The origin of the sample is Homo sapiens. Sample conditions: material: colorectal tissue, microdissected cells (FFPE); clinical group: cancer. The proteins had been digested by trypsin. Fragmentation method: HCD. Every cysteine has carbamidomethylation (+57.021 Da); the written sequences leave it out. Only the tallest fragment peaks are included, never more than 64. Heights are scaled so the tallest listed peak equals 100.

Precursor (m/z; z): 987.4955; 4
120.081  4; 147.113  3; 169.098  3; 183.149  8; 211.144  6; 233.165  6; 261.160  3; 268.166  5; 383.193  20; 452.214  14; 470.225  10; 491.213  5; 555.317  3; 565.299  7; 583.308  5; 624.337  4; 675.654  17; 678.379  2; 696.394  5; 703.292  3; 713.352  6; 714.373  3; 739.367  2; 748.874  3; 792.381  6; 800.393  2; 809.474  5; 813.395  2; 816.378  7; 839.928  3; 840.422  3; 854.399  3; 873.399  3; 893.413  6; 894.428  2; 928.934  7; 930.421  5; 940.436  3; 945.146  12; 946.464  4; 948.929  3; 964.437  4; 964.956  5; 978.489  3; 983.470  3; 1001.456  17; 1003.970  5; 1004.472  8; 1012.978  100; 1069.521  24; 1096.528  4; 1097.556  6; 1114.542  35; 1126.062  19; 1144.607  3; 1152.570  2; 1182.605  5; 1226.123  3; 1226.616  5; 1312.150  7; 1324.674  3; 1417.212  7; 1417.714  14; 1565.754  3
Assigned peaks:
y1	147.113
y7	800.393
y15++	748.874
y16++	813.395
y17++	893.413
y18++	928.934
y20++	1012.978
y20+++	675.654
y21++	1069.521
y21+++	713.352
y22++	1126.062
y23++	1182.605
y24++	1226.123
y26++	1312.150
y28++	1417.212
y28+++	945.146
b2	261.160
b4	491.213
b6	703.292
b7	816.378
b8	873.399
b9	930.421
b10	1001.456
b11	1114.542
b13	1324.674
y20-H2O++	1003.970
y20-NH3++	1004.472
b11-H2O	1096.528
b16-H2O	1565.754
a2	233.165
PA internal	169.098
IP-CO internal	183.149
IP internal	211.144
PLG internal	268.166
PDLG internal	383.193
PLGDS internal	470.225
PLGDSL internal	583.308
imm(F)	120.081
y24++ 13C	1226.616
y28++ 13C	1417.714
Likeliest peptide: LFDDPDLGGAIPLGDSLLLPAACESGGPTPSLSHRDASK (prob. 99%)
Modified residues: only the fixed ones
Formula: C171H272N46O59S
Calculated monoisotopic mass: 3945.9418 Da
Intensity explained: 81%
Taxon: Homo sapiens
Order taken from the database: L1-F2, P5-D6, P12-L13, G14-D15, P20-A21, S25-L32, S33-S38